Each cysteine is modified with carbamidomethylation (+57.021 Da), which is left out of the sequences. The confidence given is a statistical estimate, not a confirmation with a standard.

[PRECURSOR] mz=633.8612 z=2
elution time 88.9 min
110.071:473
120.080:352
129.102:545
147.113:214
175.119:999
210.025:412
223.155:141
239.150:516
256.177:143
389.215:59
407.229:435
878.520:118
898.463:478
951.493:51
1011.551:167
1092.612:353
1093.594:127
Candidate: VRIPVSPEVDR (very likely)
Chemical formula: C55H95N17O17
Monoisotopic mass: 1265.7092 Da
Precursor mass error: -1.1 ppm
Matched intensity: 51%
Bond coverage: 4 of 10
Source protein: Lipoyl synthase (lipA, Q88DM5)
Protein positions: 60-70
Organism: Pseudomonas putida
Neutral mass: 1265.708 Da
Identified fragments: 175.12 [y1], 389.22 [y3], 898.46 [y8], 1011.55 [y9], 256.18 [b2], 878.52 [b8], 1092.61 [b10], 239.15 [b2-17]

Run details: The material is from Pseudomonas putida KT2440. The sample: strain: PaW85 (KT2440 isogenic); material: whole cells; genotype: rluA deletion; medium: M9 glucose + casamino acids; time: mid-log phase. Digested with trypsin. The spectra were recorded on LTQ Orbitrap XL.